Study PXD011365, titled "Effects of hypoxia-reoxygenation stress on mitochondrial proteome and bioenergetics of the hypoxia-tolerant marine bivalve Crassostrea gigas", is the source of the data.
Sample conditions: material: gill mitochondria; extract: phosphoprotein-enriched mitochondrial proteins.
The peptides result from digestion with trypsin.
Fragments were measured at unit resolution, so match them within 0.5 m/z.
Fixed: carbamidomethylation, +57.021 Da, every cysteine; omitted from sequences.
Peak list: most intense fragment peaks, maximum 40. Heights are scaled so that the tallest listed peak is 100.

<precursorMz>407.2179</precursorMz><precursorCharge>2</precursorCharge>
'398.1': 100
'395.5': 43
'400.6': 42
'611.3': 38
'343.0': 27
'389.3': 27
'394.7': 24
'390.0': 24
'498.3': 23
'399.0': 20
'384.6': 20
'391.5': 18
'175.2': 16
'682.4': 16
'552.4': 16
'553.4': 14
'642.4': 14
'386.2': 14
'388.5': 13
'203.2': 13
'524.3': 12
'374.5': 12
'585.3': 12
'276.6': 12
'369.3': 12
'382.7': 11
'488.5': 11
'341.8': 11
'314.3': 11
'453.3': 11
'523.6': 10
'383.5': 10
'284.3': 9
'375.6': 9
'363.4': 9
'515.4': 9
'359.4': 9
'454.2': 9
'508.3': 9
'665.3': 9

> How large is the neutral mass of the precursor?
Take the m/z, subtract 1.00728, multiply what remains by 2, and you get 812.421 Da.

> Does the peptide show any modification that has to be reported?
The answer is no.

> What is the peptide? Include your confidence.
- MAIVDHK (confidence 98%)

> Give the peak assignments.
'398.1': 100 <prec-H2O^2+>
'395.5': 43 <unassigned>
'400.6': 42 <unassigned>
'611.3': 38 <y5>
'343.0': 27 <unassigned>
'389.3': 27 <unassigned>
'394.7': 24 <unassigned>
'390.0': 24 <unassigned>
'498.3': 23 <y4>
'399.0': 20 <unassigned>
'384.6': 20 <unassigned>
'391.5': 18 <unassigned>
'175.2': 16 <a2>
'682.4': 16 <y6>
'552.4': 16 <unassigned>
'553.4': 14 <unassigned>
'642.4': 14 <unassigned>
'386.2': 14 <unassigned>
'388.5': 13 <unassigned>
'203.2': 13 <b2>
'524.3': 12 <unassigned>
'374.5': 12 <unassigned>
'585.3': 12 <unassigned>
'276.6': 12 <unassigned>
'369.3': 12 <unassigned>
'382.7': 11 <unassigned>
'488.5': 11 <unassigned>
'341.8': 11 <y6^2+>
'314.3': 11 <unassigned>
'453.3': 11 <unassigned>
'523.6': 10 <unassigned>
'383.5': 10 <unassigned>
'284.3': 9 <y2>
'375.6': 9 <unassigned>
'363.4': 9 <unassigned>
'515.4': 9 <unassigned>
'359.4': 9 <unassigned>
'454.2': 9 <unassigned>
'508.3': 9 <unassigned>
'665.3': 9 <unassigned>

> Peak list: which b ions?
b2.